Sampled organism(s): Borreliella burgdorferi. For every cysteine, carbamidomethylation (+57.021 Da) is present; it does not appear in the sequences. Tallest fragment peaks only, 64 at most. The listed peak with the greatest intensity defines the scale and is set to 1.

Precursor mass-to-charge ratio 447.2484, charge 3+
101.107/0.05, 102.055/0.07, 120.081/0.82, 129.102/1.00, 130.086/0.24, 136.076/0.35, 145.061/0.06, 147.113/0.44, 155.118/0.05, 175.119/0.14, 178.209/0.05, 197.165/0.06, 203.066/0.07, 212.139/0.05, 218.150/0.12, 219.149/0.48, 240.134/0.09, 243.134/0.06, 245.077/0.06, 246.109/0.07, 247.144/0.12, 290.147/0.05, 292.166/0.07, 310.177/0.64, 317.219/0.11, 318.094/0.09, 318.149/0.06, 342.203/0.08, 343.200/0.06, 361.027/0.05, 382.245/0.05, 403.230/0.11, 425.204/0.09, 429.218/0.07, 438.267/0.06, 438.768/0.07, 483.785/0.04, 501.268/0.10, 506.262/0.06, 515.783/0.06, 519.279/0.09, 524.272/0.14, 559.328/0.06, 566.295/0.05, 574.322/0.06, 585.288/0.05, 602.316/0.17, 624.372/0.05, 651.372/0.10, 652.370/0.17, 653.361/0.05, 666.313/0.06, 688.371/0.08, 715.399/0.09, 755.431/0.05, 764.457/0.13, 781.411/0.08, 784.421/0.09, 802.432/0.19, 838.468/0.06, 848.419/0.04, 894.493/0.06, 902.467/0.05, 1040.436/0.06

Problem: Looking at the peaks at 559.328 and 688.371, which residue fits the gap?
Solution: A gap of 129.043 fits glutamate (E), residue mass 129.043.

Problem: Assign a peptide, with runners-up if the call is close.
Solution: {"KM[Oxidation]GLLEKVDYK": "99%"}

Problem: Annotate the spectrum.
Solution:
101.107,a1
102.055,immonium E
129.102,y1-H2O
130.086,y1-NH3
136.076,immonium Y
147.113,y1
212.139,b2-CH4SO
292.166,y2-H2O
310.177,y2
318.149,int M[Oxidation]GL
343.200,int KVD
382.245,b4-CH4SO
425.204,y3
429.218,b4-NH3
506.262,y4-H2O
515.783,b9^2+
524.272,y4
559.328,b5
624.372,b6-CH4SO
652.370,y5
688.371,b6
781.411,y6
894.493,y7

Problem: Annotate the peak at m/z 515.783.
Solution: m/z 515.783: b9^2+, the first 9 residues (KMGLLEKVD), charge 2+.

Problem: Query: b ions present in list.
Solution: b5, b6 and b9.

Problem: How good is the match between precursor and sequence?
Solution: Error in ppm: +1.2 (calculated m/z 447.2479).